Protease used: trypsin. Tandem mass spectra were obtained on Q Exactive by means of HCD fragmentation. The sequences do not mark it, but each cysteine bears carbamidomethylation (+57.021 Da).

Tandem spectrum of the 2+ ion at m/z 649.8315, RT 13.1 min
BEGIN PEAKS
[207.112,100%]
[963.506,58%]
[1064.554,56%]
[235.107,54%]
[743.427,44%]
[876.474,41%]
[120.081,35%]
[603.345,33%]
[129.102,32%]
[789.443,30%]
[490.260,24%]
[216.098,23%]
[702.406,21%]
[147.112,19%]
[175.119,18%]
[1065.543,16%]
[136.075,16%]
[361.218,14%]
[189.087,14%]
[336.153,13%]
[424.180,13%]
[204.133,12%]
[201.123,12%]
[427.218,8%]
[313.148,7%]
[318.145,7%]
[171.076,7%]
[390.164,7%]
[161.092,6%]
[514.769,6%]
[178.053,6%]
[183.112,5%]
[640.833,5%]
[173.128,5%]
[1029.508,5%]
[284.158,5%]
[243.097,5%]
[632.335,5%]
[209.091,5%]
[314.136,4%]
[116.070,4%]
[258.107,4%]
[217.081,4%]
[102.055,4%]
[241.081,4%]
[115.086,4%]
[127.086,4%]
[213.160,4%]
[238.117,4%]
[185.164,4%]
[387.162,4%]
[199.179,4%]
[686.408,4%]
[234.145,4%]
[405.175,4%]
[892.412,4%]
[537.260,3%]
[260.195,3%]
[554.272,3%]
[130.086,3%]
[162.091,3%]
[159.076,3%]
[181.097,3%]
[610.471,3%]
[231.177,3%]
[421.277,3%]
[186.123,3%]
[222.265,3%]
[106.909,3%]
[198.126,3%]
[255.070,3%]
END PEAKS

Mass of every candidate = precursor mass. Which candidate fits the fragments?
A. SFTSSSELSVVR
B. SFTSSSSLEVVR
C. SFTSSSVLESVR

Best fit: C
Matching b and y ions: 8 for A, 8 for B and 11 for C.

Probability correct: 99%
Ion assignments:
* 207.112 = a2
* 963.506 = y9
* 1064.554 = y10
* 235.107 = b2
* 876.474 = y8
* 120.081 = immonium F
* 603.345 = y5
* 789.443 = y7
* 490.260 = y4
* 702.406 = y6
* 175.119 = y1
* 361.218 = y3
* 189.087 = TS internal
* 336.153 = b3
* 318.145 = b3-18
* 171.076 = TS-18 internal
* 161.092 = TS-28 internal
* 217.081 = ES internal
* 102.055 = immonium E
* 213.160 = VL internal
* 185.164 = VL-28 internal
* 405.175 = b4-18